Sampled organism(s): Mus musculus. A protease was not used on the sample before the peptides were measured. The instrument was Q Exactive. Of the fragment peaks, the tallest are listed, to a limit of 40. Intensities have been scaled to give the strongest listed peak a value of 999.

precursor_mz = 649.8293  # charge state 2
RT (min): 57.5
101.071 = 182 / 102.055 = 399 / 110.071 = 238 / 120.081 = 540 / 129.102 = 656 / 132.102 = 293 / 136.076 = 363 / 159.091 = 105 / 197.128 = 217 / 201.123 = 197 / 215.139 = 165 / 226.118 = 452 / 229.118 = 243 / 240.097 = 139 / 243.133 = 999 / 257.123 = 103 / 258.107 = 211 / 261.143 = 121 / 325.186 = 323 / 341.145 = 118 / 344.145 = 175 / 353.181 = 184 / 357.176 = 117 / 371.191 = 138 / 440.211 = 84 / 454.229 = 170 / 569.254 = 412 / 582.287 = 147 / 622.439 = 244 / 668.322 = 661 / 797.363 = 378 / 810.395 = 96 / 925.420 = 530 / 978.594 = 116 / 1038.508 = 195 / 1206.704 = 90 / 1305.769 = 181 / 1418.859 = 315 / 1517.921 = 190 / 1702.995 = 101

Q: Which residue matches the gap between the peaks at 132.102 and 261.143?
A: Observed 129.041, residue mass 129.043, matched to glutamate (E).

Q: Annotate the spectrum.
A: 243.133 (y2-H2O), 925.420 (b9), 569.254 (b6), 102.055 (immonium E), 132.102 (y1), 1038.508 (b10), 454.229 (b5), 261.143 (y2), 357.176 (b4)

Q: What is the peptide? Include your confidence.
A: AAVDPDEINIEI
Confidence: 98%

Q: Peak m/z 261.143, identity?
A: The ion observed at m/z 261.143 is y2. It represents the last 2 residues (EI), charge 1+.

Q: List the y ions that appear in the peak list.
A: y1 and y2.

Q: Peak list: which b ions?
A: b4, b5, b6, b9 and b10.

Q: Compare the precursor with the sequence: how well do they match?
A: Against the calculated m/z of 649.8274, the error is +3.0 ppm.